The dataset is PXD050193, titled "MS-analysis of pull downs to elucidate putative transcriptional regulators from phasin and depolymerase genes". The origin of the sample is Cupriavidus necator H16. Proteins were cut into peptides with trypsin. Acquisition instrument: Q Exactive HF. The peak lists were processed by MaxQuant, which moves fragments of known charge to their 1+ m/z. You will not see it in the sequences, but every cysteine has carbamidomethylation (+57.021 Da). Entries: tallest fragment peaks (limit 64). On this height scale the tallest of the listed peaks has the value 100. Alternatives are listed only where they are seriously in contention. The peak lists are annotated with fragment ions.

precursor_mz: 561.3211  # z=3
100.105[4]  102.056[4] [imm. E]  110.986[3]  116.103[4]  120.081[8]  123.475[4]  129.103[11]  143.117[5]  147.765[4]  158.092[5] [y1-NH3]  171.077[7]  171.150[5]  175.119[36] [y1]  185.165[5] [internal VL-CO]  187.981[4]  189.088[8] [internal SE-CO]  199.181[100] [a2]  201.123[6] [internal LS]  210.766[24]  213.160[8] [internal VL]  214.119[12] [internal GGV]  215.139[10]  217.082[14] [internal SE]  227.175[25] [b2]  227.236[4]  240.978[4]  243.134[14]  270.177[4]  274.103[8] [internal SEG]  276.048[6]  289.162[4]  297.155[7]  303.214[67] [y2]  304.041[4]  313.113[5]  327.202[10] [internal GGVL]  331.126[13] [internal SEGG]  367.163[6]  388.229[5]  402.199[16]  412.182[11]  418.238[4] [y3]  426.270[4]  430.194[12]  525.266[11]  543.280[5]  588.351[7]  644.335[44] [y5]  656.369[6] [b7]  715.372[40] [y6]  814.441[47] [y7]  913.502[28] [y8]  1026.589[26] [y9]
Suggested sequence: LLSEGGVLVVAPEDKR
Confidence: very high
PTMs: none; Molecular formula: C74H128N20O24; Calculated monoisotopic mass: 1680.9410 Da; Share of listed intensity explained: 70%; Backbone bonds with an ion: 9 of 15; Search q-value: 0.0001